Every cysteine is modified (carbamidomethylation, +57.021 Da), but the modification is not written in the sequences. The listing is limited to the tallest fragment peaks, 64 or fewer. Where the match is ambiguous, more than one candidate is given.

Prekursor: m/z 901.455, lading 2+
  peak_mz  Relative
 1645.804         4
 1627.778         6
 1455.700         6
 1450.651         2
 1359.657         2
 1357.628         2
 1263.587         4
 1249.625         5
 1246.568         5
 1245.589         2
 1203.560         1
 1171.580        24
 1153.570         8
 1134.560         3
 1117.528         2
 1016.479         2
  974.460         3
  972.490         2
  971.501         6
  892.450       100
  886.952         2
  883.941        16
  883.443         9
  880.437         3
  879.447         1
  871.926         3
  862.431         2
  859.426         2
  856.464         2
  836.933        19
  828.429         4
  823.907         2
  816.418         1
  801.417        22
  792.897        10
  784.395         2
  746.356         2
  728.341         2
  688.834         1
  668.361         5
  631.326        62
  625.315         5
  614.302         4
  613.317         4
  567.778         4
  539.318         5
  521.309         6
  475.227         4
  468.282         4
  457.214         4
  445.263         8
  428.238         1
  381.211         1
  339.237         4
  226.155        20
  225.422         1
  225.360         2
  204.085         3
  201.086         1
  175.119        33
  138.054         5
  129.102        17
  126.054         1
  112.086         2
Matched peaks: 175.12 (y1 +R) | 445.26 (y3 +NR) | 631.33 (y5 +GE) | 746.36 (y6 +D) | 859.43 (y7 +L) | 1134.56 (y10 +TSS) | 567.78 (y10++) | 1263.59 (y11 +E) | 688.83 (y12++ +I) | 801.42 (y14++ +PK) | 836.93 (y15++ +A) | 201.09 (b2 +EA) | 539.32 (b5 +PKI) | 668.36 (b6 +E) | 1171.58 (b11) | 1627.78 (b15) | 428.24 (y3-NH3) | 613.32 (y5-H2O) | 614.30 (y5-NH3) | 728.34 (y6-H2O) | 1016.48 (y9-NH3) | 1117.53 (y10-NH3) | 1245.59 (y11-H2O) | 1246.57 (y11-NH3) | 1359.66 (y12-NH3) | 792.90 (y14-NH3++) | 828.43 (y15-NH3++) | 521.31 (b5-H2O) | 1153.57 (b11-H2O) | 892.45 (prec-H2O++) | 226.16 (internal PK) | 339.24 (internal PKI) | 457.21 (internal GENR) | 468.28 (internal PKIE) | 112.09 (Imm-R-NH3)
Peptide candidates:
  EAPKIETSSLDGENRR (very high)
Mods: none
Molecular formula: C73H124N24O29
Calculated monoisotopic mass: 1800.8966 Da
Explained intensity: 77%
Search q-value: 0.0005
Organism: Homo sapiens
Residues whose order the peaks leave open: P3-K4, T7-S9, G12-E13, N14-R15

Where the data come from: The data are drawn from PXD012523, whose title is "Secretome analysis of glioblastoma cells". Sample origin: Homo sapiens. The sample: strain: LN308 glioblastoma cell line; material: conditioned medium (secretome); medium: serum-free DMEM; extract: ethanol-precipitated proteins, tryptic digest. Digestion enzyme: trypsin. Acquired on Q Exactive with HCD.